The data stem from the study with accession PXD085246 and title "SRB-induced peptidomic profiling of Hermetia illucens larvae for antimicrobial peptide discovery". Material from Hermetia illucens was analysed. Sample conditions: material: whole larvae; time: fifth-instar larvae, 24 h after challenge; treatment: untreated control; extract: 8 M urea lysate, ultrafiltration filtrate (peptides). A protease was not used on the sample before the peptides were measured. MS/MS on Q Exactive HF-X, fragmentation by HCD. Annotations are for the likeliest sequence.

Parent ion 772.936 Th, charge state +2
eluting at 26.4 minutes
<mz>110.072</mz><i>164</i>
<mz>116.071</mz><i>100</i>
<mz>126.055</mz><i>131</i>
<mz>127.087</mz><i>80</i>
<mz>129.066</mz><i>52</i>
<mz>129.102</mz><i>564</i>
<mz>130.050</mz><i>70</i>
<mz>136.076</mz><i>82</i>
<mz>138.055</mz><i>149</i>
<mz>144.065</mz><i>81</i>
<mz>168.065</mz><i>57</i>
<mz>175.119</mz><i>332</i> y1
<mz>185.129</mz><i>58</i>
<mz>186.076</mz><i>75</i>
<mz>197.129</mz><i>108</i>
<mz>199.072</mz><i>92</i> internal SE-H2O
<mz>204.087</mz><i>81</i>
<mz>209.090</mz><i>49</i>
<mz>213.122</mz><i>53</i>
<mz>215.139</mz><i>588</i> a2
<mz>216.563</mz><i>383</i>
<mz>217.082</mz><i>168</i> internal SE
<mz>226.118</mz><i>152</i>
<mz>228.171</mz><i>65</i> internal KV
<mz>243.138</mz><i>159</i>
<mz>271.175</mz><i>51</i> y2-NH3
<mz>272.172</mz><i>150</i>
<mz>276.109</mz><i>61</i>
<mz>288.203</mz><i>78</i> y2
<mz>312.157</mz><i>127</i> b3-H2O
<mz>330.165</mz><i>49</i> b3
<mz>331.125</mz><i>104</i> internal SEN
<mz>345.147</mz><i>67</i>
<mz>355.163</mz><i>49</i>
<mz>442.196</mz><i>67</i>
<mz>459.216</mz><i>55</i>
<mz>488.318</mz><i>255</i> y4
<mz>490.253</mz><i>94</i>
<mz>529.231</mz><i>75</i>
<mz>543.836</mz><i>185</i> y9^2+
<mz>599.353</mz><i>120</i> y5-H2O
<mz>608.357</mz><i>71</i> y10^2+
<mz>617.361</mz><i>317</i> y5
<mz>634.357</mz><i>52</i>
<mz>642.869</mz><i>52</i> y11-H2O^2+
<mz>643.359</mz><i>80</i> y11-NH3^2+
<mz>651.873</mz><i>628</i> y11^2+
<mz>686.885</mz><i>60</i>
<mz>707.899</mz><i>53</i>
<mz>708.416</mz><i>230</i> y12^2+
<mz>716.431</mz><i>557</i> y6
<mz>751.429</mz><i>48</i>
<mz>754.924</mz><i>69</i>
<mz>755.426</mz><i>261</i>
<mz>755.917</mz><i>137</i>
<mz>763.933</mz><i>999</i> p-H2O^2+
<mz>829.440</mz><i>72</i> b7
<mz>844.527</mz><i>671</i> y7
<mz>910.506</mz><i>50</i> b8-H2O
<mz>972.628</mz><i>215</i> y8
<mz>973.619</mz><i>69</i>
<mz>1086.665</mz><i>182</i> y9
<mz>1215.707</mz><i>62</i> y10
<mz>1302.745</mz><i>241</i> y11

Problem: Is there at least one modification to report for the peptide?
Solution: Modifications to report: none.

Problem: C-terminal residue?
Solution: Arginine, R.

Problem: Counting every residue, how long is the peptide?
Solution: 13 amino acid residues.

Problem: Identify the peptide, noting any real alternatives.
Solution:
1. EISENKKVESILR (prob. 99%)

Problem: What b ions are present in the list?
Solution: b3 and b7.

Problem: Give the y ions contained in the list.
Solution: y1, y2, y4, y5, y6, y7, y8, y9, y10, y11 and y12.

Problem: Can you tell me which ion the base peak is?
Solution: At m/z 763.933 the ion is p-H2O^2+, which denotes the whole peptide after loss of water.